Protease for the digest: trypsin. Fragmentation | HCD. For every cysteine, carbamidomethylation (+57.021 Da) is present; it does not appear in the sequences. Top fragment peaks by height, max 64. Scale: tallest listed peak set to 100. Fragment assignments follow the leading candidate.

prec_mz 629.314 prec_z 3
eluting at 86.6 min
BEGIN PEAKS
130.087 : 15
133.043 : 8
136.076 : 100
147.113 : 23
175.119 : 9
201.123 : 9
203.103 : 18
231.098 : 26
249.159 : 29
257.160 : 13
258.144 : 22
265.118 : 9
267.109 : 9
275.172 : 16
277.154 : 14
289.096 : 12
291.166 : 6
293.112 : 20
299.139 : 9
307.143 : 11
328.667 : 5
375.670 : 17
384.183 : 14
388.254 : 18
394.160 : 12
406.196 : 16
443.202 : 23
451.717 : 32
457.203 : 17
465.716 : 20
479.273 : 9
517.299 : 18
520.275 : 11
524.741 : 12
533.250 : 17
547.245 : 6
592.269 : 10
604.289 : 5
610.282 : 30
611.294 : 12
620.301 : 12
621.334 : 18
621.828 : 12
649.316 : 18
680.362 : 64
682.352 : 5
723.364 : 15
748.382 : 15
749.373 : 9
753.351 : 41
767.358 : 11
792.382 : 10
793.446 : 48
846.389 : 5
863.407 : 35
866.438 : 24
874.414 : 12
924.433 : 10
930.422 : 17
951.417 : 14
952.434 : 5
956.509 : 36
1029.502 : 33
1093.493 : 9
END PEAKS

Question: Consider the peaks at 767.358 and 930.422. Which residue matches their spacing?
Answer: A gap of 163.064 fits tyrosine (Y), residue mass 163.063.

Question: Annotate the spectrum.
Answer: Y immonium = 136.076, y5 = 680.362, y6 = 793.446, y7 = 956.509, internal YI-CO = 249.159, y1 = 147.113, y2-NH3 = 258.144, b7++ = 465.716, internal YE = 293.112, y3 = 388.254, y4 = 517.299, b7 = 930.422, b6-NH3++ = 375.670, b7-NH3++ = 457.203, y2 = 275.172, internal IYE = 406.196, y1-NH3 = 130.087, internal YI = 277.154, b6++ = 384.183, y2-H2O = 257.160, internal CQ = 289.096, b6 = 767.358, b4 = 479.273, b8 = 1093.493, internal YE-CO = 265.118, C(cam) immonium = 133.043, b8++ = 547.245

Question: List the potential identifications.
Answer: KNHVCQYYIYELQK - 99%

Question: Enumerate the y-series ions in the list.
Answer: y1, y2, y3, y4, y5, y6 and y7.

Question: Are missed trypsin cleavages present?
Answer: Uncut after K1; total 1.

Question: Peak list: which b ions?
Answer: b4, b6, b7 and b8.

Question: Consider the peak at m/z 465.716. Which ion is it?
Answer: m/z 465.716 is identified as b7++, representing the first 7 residues (KNHVCQY), charge 2+.